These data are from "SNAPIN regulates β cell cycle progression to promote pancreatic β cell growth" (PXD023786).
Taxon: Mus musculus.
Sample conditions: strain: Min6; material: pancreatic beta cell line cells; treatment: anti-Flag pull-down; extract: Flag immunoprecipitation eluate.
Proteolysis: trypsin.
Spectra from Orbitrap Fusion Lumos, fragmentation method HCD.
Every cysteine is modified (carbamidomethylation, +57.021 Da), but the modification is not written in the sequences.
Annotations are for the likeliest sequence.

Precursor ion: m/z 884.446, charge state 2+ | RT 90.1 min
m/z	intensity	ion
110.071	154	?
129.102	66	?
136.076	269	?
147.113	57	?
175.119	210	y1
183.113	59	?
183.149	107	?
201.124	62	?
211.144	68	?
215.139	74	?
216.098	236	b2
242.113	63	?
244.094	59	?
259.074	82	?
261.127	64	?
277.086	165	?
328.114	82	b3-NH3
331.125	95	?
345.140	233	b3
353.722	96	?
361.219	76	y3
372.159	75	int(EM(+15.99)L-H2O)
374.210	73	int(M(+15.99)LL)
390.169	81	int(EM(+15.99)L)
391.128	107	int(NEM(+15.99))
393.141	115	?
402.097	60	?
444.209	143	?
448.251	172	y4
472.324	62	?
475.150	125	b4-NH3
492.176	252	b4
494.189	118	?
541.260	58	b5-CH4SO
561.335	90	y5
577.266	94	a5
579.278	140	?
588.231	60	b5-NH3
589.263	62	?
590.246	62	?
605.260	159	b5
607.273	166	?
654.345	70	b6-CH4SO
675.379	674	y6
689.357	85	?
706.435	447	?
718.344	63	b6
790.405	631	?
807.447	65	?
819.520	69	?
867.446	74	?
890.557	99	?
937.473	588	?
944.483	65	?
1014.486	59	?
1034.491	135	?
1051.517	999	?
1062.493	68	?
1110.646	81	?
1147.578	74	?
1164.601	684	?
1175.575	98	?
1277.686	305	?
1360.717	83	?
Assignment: TNEM(+15.99)LLNFNNLSSVR
Posterior probability: 0.90
Alternative assignments: n/a
Formula: C74H122N22O26S
Calculated monoisotopic mass: 1766.8621 Da
Explained intensity: 29%
Bond coverage: 10 of 14
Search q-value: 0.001
Protein: KxDL motif-containing protein 1 (Kxd1, Q80XH1)
Residues: 41-55
Stretches of unproven order: T1-N2, N7-N9, S13-V14